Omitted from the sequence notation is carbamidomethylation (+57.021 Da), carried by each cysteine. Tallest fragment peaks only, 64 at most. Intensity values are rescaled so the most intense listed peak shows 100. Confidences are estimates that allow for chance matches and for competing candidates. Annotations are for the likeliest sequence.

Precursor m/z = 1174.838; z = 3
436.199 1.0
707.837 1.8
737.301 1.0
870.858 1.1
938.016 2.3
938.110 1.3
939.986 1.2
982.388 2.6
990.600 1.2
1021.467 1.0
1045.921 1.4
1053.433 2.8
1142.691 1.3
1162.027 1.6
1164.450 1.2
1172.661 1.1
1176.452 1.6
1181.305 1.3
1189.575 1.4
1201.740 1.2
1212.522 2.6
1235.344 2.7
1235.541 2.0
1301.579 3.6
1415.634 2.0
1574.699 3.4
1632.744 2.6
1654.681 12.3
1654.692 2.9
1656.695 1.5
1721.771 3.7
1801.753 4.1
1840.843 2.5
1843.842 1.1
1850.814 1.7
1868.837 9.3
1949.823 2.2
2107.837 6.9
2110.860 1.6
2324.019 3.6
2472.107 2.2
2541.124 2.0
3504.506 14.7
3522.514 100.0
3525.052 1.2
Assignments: y3 436.199 | b13²⁺ 707.837 | y9 982.388 | y19-H2O²⁺ 1045.921 | y10 1053.433 | b22²⁺ 1235.541 | b12 1301.579 | b14 1574.699 | y16 1654.681 | b15 1721.771 | y17 1801.753 | a16 1840.843 | b16-H2O 1850.814 | b16 1868.837 | b23 2541.124 | parent 3522.514
Putative IDs:
#1 QTFTGHESDINAICFFPN[Deamidated]GNAFATGSDDATCR [0.75]
#2 QTFTGHESDINAICFFPNGN[Deamidated]AFATGSDDATCR [0.15]
Same sequence; the site is what is uncertain.
Protein: Guanine nucleotide-binding protein G(I)/G(S)/G(T) subunit beta-1 (GNB1, P62873); Neutral mass: 3521.492 Da

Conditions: Taxon: Homo sapiens. Digest: trypsin. MS/MS acquired on timsTOF Pro. Where isotope peaks gave a fragment's charge, it was converted to its singly charged m/z.